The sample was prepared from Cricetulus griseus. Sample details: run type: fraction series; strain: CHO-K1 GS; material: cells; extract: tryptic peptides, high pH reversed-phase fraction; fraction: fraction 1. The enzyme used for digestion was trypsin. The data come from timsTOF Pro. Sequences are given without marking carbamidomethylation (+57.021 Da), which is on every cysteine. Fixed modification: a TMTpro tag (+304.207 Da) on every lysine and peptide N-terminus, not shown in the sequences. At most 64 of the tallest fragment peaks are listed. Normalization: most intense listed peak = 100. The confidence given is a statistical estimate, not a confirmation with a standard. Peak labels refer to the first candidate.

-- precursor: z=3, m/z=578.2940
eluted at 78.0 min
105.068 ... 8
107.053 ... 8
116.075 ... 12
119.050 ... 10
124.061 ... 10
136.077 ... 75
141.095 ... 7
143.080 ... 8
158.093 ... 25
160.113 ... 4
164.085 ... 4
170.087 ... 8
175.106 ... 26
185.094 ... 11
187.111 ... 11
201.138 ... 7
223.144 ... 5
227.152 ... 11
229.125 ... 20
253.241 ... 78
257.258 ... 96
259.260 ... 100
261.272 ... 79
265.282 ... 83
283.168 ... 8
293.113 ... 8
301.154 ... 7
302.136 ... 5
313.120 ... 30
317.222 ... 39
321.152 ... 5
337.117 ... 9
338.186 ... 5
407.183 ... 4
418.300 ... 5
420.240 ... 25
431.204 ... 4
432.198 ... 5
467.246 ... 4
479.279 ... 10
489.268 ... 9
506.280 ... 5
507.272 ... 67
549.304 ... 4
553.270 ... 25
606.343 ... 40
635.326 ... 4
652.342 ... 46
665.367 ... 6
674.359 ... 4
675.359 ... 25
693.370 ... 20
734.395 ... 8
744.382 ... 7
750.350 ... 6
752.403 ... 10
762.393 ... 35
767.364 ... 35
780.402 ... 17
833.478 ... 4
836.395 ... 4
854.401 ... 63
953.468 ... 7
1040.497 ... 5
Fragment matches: 338.186 (y2); 553.270 (y4); 652.342 (y5); 767.364 (y6); 854.401 (y7); 953.468 (y8); 1040.497 (y9); 420.240 (b1); 507.272 (b2); 606.343 (b3); 693.370 (b4); 780.402 (b5); 158.093 (y1-NH3); 321.152 (y2-NH3); 750.350 (y6-NH3); 836.395 (y7-H2O); 489.268 (b2-H2O); 675.359 (b4-H2O); 762.393 (b5-H2O); 479.279 (a2); 302.136 (int VSD); 136.077 (imm Y)
Candidate sequences:
1) DSVSSVSDVSQYR	confident, 99%
Modified residues: only the fixed ones | Error: +0.1 ppm | Matched intensity: 42% | Cleavages seen: 10 of 12 | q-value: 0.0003 | Order not shown by the fragments: S10-Q11, Y12-R13